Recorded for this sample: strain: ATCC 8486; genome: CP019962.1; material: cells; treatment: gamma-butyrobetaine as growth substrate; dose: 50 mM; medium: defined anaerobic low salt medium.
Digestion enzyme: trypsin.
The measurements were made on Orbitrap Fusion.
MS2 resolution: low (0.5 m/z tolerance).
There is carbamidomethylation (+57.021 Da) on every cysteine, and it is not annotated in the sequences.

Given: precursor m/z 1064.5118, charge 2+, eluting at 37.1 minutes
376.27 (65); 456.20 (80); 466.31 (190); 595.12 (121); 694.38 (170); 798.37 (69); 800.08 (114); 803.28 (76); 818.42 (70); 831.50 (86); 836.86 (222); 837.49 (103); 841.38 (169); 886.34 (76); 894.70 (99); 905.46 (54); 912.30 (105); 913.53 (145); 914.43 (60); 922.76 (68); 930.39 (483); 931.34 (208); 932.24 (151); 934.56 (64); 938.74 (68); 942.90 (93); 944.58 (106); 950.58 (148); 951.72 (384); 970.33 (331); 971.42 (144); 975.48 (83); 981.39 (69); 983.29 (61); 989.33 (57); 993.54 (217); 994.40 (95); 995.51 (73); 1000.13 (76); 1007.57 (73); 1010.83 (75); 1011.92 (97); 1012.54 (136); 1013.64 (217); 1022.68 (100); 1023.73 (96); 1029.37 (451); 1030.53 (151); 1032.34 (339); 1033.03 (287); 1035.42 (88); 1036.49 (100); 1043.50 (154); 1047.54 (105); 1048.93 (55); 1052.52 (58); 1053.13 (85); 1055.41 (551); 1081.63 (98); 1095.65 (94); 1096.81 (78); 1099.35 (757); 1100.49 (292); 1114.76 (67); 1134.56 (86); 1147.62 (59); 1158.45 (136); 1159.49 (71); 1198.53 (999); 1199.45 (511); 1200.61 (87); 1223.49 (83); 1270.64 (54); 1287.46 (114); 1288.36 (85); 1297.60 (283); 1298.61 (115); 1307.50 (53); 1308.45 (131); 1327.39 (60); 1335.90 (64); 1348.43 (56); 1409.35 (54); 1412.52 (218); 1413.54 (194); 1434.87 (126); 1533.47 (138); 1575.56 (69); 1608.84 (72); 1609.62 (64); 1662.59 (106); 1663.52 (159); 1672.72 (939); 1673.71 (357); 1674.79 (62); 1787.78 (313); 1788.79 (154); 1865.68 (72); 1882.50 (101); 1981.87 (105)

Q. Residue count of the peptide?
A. 18 residues in total.

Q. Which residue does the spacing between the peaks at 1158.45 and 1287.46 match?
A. The spacing comes out at 129.01. That corresponds to glutamate (E), residue mass 129.04.

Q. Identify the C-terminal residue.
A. Lysine, written K.

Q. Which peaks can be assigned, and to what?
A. 1198.53 = y10, 1672.72 = y14, 1099.35 = y9, 1055.41 = precursor-H2O 2+, 1199.45 = y10 M+1, 930.39 = b8, 1029.37 = b9, 951.72 = y16 2+, 1673.71 = y14 M+1, 970.33 = y8, 1787.78 = y15, 1100.49 = y9 M+1, 1297.60 = y11, 836.86 = y14 2+, 1412.52 = y12, 931.34 = b8 M+1, 1413.54 = y12 M+1, 466.31 = y4, 694.38 = y6, 841.38 = y7, 1788.79 = y15 M+1, 1030.53 = b9 M+1, 913.53 = b8-NH3, 971.42 = y8 M+1, 1158.45 = b10, 1012.54 = b9-NH3, 595.12 = y5, 1298.61 = y11 M+1, 1287.46 = b11, 1662.59 = b14, 1981.87 = b17, 1288.36 = b11 M+1, 456.20 = b4, 803.28 = a7, 1865.68 = b16-NH3, 1159.49 = b10 M+1, 1575.56 = y13, 914.43 = b8-NH3 M+1, 1270.64 = b11-NH3

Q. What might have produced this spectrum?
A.
#1 LINDPYDVVEEM[+15.9949]VEGYVK (confidence 99%)